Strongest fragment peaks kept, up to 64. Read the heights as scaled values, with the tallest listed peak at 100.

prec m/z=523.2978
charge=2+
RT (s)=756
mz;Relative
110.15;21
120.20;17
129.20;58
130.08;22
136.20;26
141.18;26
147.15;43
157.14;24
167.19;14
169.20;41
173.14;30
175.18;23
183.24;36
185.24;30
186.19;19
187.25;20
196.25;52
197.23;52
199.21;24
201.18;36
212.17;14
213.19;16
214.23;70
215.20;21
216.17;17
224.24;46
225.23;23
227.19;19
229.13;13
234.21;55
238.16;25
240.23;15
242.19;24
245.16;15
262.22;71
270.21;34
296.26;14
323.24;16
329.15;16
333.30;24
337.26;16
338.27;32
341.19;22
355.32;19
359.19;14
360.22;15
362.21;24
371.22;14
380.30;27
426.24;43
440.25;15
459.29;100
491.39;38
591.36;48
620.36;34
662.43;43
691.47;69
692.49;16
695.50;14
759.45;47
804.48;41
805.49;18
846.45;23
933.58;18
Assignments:
  147.15 y1
  234.21 y2
  333.30 y3
  491.39 y5
  620.36 y6
  691.47 y7
  804.48 y8
  459.29 y9++
  242.19 b2
  355.32 b3
  426.24 b4
  129.20 y1-H2O
  224.24 b2-H2O
  337.26 b3-H2O
  338.27 b3-NH3
  695.50 b7-H2O
  214.23 a2
  692.49 y7 13C
  805.49 y8 13C
Leading candidate: QLIAEGTVSK (99%)
Modifications: none; Molecular formula: C45H80N12O16; Calculated monoisotopic mass: 1044.5815 Da; Share of listed intensity explained: 40%; Bond coverage: 8 of 9; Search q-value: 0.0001; Protein: Large ribosomal subunit protein mL64 (725669, A0A7M7FYV2); Protein positions: 197-206; Taxon: Apis mellifera; Neutral mass: 1044.581 Da

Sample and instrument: Sample source (organism): Apis mellifera. Sample conditions: material: hemocytes; extract: cell-surface tryptic shaving peptides. The digestion used trypsin. The fragmentation method was HCD, and the measurements were made on Orbitrap Exploris 240. Fragment masses are of low resolution, good to about 0.5 m/z.